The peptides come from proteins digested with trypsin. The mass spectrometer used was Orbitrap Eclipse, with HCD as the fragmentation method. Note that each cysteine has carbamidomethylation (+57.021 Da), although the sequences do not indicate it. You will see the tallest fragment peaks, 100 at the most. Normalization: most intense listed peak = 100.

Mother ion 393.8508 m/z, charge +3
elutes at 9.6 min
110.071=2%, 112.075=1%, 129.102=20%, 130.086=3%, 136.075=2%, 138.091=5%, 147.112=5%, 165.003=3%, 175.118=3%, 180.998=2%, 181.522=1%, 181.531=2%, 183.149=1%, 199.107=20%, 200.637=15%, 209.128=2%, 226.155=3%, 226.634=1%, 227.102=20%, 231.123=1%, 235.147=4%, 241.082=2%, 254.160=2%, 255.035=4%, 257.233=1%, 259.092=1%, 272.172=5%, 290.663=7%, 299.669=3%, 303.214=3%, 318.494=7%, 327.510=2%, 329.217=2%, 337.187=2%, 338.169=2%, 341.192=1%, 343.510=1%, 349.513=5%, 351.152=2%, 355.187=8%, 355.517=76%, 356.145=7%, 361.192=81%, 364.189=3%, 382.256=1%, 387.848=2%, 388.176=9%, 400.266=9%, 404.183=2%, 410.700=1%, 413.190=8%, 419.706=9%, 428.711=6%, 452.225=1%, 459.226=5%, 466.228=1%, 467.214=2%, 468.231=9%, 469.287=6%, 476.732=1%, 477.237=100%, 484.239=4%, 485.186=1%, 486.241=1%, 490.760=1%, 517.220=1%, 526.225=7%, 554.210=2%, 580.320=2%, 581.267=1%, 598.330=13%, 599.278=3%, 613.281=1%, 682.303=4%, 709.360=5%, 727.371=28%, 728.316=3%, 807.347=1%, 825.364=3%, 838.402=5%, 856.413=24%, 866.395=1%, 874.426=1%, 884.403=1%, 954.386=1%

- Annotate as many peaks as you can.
  y1+ +K 147.112 | y2+ +R 303.214 | y3+ +P 400.266 | y3++ 200.637 | y7+ 954.386 | y8++ +P 526.225 | y8+++ 351.152 | b2+ +KP 226.155 | b4+ +EE 484.239 | b5+ +E 613.281 | b8++ +S[Phospho]PR 517.220 | y1-H2O+ 129.102 | y1-NH3+ 130.086 | y3-H2O+ 382.256 | y4-H3PO4+ 469.287 | y4-H3PO4++ 235.147 | y5-H3PO4+ 598.330 | y5-H3PO4++ 299.669 | y6-H3PO4+ 727.371 | y6-H3PO4++ 364.189 | y7-H3PO4+ 856.413 | y7-H3PO4++ 428.711 | y8-H3PO4++ 477.237 | b2-NH3+ 209.128 | b3-H2O+ 337.187 | b3-NH3+ 338.169 | b4-H2O+ 466.228 | b4-NH3+ 467.214 | b6-H3PO4+ 682.303 | b8-H3PO4++ 468.231 | prec-H3PO4+++ 361.192 | prec-H2O+++ 387.848 | prec-NH3+++ 388.176 | internal-PE-CO 199.107 | internal-PE 227.102 | internal-EE-H2O 241.082 | internal-PR 254.160 | internal-EE 259.092 | internal-PEE 356.145 | internal-PEEE 485.186

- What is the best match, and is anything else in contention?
  KPEEES[Phospho]PRK
Confidence in the match: confident, 99%